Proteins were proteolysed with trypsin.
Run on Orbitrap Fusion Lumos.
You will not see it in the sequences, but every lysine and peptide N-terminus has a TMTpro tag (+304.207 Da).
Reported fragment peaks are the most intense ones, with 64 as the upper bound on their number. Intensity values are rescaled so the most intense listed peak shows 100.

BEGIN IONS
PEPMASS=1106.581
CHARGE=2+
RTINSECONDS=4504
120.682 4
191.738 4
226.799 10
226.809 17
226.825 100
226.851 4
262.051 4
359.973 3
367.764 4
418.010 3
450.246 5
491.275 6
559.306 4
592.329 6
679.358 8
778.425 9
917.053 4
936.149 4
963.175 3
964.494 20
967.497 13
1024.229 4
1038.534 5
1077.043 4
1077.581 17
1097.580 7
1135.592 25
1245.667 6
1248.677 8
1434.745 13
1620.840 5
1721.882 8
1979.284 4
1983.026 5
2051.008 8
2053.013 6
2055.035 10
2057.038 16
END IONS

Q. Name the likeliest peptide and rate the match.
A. GETSVGELPAPGSLYFQR
Assignment confidence: 99%
Alternative assignments: none close

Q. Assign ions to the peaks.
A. {"450.246": "y3", "967.497": "y8", "1038.534": "y9", "1135.592": "y10", "1248.677": "y11", "1434.745": "y13", "1620.840": "y15", "1721.882": "y16", "491.275": "b2", "592.329": "b3", "679.358": "b4", "778.425": "b5", "964.494": "b7", "1077.581": "b8", "1245.667": "b10", "1097.580": "p-H2O++"}

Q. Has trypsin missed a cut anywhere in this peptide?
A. Zero.

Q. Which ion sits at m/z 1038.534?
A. It is y9 at m/z 1038.534: the last 9 residues (APGSLYFQR), charge 1+.